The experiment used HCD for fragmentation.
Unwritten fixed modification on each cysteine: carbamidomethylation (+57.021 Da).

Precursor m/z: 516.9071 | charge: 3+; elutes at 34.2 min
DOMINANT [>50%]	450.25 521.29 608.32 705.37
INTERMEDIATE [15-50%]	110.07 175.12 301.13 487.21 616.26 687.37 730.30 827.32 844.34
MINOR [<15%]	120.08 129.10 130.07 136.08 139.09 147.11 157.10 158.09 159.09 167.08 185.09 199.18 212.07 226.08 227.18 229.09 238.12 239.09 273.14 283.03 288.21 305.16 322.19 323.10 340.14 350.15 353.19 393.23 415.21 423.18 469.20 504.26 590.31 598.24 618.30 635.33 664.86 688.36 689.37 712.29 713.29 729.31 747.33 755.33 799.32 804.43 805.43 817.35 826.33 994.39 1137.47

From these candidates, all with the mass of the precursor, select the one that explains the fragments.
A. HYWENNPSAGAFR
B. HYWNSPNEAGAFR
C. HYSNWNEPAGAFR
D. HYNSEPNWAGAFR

A - HYWENNPSAGAFR.

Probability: 99%
Fragment assignments: 110.07 = imm. H; 120.08 = imm. F; 136.08 = imm. Y; 157.10 = int PS-CO; 158.09 = y1-NH3; 159.09 = imm. W; 167.08 = int PS-H2O; 175.12 = y1; 185.09 = int PS; 229.09 = int NN; 273.14 = a2; 301.13 = b2; 305.16 = y2-NH3; 322.19 = y2; 350.15 = int YW; 353.19 = y7++; 393.23 = y3; 450.25 = y4; 469.20 = b3-H2O; 487.21 = b3; 504.26 = y5-NH3; 521.29 = y5; 590.31 = y6-H2O; 598.24 = b4-H2O; 608.32 = y6; 616.26 = b4; 687.37 = y7-H2O; 705.37 = y7; 712.29 = b5-H2O; 730.30 = b5; 826.33 = b6-H2O; 827.32 = b6-NH3; 844.34 = b6